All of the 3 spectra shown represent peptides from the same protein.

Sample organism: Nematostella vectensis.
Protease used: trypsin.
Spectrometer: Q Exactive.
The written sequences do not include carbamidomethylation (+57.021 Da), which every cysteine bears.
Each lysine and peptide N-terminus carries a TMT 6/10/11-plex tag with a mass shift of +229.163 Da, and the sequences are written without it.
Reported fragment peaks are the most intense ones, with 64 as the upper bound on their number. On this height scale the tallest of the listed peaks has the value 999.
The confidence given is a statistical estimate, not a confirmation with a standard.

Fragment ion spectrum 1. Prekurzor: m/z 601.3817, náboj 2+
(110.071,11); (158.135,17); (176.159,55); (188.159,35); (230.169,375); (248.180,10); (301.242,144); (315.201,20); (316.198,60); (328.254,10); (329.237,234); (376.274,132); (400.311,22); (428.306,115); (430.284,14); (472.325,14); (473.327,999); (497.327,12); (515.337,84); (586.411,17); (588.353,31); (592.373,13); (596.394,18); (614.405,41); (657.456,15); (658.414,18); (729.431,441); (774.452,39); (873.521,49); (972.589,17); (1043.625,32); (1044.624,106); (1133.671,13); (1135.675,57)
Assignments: y_2 473.327, b_5 729.431, tag ion 230.169, b_1 329.237, a_1 301.242, y_1 376.274, b_2 428.306, b_3 515.337, y_6 873.521, b_4 614.405, y_5 774.452, y_3 588.353, a_2 400.311, b_4-H2O 596.394, a_4 586.411, precursor-H2O++ 592.373, b_3-H2O 497.327
Match: VVSVDPK
ID confidence: almost certain, 99%

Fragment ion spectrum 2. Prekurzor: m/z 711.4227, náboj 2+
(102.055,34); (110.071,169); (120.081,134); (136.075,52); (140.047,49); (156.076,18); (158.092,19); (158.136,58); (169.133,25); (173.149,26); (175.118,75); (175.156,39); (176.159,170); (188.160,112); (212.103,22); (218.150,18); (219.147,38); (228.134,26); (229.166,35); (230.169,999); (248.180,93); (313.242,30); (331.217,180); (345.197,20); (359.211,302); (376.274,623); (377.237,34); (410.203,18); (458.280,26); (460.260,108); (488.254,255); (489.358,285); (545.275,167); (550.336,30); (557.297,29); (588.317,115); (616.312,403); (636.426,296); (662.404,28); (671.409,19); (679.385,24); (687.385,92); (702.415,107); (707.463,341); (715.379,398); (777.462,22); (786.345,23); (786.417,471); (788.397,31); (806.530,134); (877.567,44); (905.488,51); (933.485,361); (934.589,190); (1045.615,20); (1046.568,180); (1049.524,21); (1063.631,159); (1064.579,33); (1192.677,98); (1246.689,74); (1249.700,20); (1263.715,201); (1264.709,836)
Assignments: tag ion 230.169, y_1 376.274, b_6 786.417, b_4 616.312, b_5 715.379, b_7 933.485, y_4 707.463, b_1 359.211, y_3 636.426, y_2 489.358, b_2 488.254, y_7 934.589, a_1 331.217, b_8 1046.568, b_3 545.275, y_8 1063.631, Imm-F 120.081, y_5 806.530, a_4 588.317, a_2 460.260, precursor-H2O++ 702.415, a_5 687.385, a_7 905.488, y_6 877.567, Imm-E 102.055, internal-GAV 228.134, y_8-H2O 1045.615
Match: EEGAVAFLK
ID confidence: almost certain, 99%

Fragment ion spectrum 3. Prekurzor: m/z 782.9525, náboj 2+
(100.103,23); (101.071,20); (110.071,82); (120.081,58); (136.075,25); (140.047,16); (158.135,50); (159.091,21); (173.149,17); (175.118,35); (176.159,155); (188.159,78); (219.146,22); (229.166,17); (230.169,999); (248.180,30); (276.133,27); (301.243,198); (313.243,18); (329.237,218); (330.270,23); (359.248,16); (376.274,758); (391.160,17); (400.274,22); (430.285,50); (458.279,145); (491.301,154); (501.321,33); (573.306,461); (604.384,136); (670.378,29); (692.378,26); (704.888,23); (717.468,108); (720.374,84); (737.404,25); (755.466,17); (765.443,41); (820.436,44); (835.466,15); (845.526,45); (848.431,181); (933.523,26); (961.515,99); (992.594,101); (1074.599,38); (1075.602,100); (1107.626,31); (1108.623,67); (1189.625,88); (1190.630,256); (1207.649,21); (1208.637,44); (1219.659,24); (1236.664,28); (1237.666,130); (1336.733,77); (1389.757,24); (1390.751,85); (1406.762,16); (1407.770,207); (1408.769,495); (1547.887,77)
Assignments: tag ion 230.169, y_1 376.274, b_3 573.306, b_1 329.237, a_1 301.243, b_5 848.431, y_2 491.301, b_2 458.279, y_3 604.384, y_4 717.468, y_6 992.594, b_6 961.515, b_8 1189.625, b_4 720.374, Imm-F 120.081, a_2 430.285, y_5 845.526, a_5 820.436, b_7 1074.599, y_7 1107.626, y_8 1236.664, internal-FQ 276.133, a_4 692.378, a_6 933.523, Imm-Q 101.071, internal-DFQ 391.160, y_1-NH3 359.248
Match: VEDFQLLDK
ID confidence: almost certain, 99%

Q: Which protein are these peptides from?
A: Apoptosis-inducing factor 1, mitochondrial (NEMVEDRAFT_v1g79630, A7RFR9).

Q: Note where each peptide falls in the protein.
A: EEGAVAFLK (112-120), VVSVDPK (124-130), VEDFQLLDK (178-186).

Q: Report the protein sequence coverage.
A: Together they cover 25 out of 501 residues (5%).